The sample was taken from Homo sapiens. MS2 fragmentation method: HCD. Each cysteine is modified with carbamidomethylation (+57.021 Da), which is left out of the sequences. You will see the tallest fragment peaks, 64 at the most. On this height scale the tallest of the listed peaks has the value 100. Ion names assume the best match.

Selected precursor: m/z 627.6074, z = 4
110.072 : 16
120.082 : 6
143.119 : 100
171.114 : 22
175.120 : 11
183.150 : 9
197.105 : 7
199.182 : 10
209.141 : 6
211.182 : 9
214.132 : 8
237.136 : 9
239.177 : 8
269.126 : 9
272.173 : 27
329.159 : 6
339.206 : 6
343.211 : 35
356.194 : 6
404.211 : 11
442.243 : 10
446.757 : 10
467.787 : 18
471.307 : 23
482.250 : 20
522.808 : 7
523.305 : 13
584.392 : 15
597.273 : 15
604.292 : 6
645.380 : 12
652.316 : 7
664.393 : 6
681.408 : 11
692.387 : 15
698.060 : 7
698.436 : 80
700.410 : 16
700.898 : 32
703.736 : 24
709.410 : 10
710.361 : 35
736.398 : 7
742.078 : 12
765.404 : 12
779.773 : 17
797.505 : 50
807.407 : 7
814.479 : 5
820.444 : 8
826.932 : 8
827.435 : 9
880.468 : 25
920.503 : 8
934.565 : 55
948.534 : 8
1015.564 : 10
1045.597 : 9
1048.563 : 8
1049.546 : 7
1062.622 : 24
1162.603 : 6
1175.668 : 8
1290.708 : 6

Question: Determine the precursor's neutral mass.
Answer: 2506.400 Da. Working: subtract the proton mass 1.00728 from the m/z, then multiply by 4.

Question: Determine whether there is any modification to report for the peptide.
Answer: Modifications to report: none.

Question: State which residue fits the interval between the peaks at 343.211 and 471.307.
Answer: That is a gap of 128.096, so it matches lysine (K) (residue mass 128.095).

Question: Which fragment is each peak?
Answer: {"y1+ +R": 175.120, "y2+ +P": 272.173, "y3+ +A": 343.211, "y4+ +K": 471.307, "y5+ +L": 584.392, "y6+ +N": 698.436, "y7+ +V": 797.505, "y8+ +H": 934.565, "y8++": 467.787, "y9+ +Q": 1062.622, "y11++ +NL": 645.380, "y14++ +PLQ": 814.479, "y17++ +PGN": 948.534, "y19+++ +GR": 703.736, "y20+++ +D": 742.078, "y21+++ +L": 779.773, "b2+ +GI": 171.114, "b7+": 709.410, "b9+ +GN": 880.468, "y6-NH3+": 681.408, "y9-NH3+": 1045.597, "y9-NH3++": 523.305, "y12-NH3++": 700.898, "a2+": 143.119, "internal HV-CO": 209.141, "internal GR": 214.132, "internal HV": 237.136, "internal PGN": 269.126, "internal DGR": 329.159, "internal PLQ": 339.206, "internal LQN": 356.194, "internal LDGR": 442.243, "imm(H)": 110.072}

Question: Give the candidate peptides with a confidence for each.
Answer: GILDGRPGNPLQNLQHVNLKAPR
How sure: 99%

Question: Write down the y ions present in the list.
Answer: y1, y2, y3, y4, y5, y6, y7, y8, y9, y11, y14, y17, y19, y20 and y21.